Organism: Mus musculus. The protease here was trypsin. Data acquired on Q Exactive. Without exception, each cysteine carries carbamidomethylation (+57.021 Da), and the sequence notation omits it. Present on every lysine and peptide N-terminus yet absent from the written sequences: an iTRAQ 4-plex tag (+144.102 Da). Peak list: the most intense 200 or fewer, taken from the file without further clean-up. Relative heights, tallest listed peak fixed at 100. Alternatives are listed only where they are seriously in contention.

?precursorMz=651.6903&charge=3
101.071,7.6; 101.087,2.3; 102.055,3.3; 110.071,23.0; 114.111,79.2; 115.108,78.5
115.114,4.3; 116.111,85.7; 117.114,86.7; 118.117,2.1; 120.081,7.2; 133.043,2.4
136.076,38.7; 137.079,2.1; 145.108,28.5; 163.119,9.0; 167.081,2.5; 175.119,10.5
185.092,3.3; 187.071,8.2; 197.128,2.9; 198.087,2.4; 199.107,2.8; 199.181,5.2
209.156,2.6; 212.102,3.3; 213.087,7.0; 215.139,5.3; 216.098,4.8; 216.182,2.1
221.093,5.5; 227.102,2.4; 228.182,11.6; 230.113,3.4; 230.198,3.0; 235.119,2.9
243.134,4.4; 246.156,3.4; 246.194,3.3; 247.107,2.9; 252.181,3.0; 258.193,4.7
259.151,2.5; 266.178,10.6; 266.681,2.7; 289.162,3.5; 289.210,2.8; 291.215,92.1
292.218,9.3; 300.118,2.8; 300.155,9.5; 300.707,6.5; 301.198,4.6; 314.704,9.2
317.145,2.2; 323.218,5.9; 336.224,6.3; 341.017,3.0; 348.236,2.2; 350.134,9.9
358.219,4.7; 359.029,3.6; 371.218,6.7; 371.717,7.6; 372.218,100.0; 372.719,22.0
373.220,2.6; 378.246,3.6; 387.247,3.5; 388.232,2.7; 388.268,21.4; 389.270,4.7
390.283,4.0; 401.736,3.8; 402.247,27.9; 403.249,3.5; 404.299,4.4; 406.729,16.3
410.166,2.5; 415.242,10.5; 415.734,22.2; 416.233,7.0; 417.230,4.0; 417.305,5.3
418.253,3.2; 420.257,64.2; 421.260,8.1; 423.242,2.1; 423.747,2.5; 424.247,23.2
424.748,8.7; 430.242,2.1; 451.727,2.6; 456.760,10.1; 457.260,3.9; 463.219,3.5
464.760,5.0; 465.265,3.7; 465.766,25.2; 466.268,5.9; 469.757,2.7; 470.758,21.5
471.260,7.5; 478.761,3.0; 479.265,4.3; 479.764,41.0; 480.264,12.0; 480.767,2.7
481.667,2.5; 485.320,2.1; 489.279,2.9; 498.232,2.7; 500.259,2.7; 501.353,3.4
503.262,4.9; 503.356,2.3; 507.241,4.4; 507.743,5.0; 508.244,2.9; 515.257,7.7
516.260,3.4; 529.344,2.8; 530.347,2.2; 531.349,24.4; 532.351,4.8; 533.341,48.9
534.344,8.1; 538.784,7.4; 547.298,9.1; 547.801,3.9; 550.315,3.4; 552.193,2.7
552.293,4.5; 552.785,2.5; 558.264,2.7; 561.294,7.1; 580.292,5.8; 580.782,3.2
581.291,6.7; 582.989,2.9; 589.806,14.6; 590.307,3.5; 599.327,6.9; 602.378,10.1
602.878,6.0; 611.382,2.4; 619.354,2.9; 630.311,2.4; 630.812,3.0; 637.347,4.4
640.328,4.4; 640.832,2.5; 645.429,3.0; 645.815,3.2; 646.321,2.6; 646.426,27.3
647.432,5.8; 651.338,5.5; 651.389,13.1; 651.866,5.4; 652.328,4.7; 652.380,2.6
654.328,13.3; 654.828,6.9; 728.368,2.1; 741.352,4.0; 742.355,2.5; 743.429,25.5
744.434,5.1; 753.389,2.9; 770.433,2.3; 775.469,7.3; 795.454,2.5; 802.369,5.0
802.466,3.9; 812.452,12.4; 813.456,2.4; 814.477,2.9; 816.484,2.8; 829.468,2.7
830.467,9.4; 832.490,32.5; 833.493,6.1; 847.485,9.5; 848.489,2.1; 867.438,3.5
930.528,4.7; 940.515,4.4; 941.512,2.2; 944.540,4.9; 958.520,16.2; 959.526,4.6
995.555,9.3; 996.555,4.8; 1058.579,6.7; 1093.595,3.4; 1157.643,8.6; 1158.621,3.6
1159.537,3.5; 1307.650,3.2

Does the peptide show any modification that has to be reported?
No, there is none to report.

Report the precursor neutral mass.
Computed: 1952.049 Da. Method: (m/z − 1.00728) × 3.

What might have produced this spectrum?
KNPDSQYGELIEK
Confidence: confident, 99%

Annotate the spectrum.
b4++ 372.218, y1+ 291.215, tag reporter 117.114, tag reporter 116.111, tag reporter 114.111, tag reporter 115.108, y2+ 420.257, y3+ 533.341, b6++ 479.764, Y immonium 136.076, y6+ 832.490, tag ion 145.108, y2-H2O+ 402.247, y4+ 646.426, b4+ 743.429, b2+ 531.349, b5++ 415.734, b4++ iso1 372.719, b6-H2O++ 470.758, b5-H2O++ 406.729, b6+ 958.520, b8++ 589.806, b9++ 654.328, b5-H2O+ 812.452, b6++ iso1 480.264, b2++ 266.178, YGE internal 350.134, GEL internal 300.155, b5+ 830.467, y7+ 995.555, y1+ iso1 292.218, b3++ 314.704, GE internal 187.071, y3+ iso1 534.344, y2+ iso1 421.260, Q immonium 101.071, b6-H2O++ iso1 471.260, y5+ 775.469, b7++ 561.294, PD internal 213.087, b5++ iso1 416.233, b9++ iso1 654.828, b8-NH3++ 581.291, y6+ iso1 833.493, y4+ iso1 647.432, YG internal 221.093, EL-CO internal 215.139, b1+ 417.305, b4+ iso1 744.434, SQ internal 216.098, b2+ iso1 532.351, y7+ iso1 996.555, a6+ 930.528, b6+ iso1 959.526, b7-H2O++ 552.293, b6-H2O+ 940.515, EL internal 243.134, tag reporter 115.114, a5+ 802.466, y2-H2O+ iso1 403.249, b8++ iso1 590.307, YGEL internal 463.219, NP internal 212.102, PD-CO internal 185.092, E immonium 102.055, b9+ 1307.650, b9-NH3++ 645.815, y6-H2O+ 814.477, y7-H2O++ 489.279, PDS internal 300.118, b2++ iso1 266.681, b6++ iso2 480.767, b1++ 209.156, b4++ iso2 373.220, b9-NH3++ iso1 646.321, b7-NH3++ 552.785, b5-H2O+ iso1 813.456, SQ-H2O internal 198.087, b3-NH3+ 611.382, a2+ 503.356, b6-H2O+ iso1 941.512, tag reporter iso1 118.117, Y immonium iso1 137.079

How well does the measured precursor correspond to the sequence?
The deviation from the calculated m/z of 651.6933 is -4.6 ppm.

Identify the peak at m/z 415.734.
The ion observed at m/z 415.734 is b5++. It represents the first 5 residues (KNPDS), charge 2+.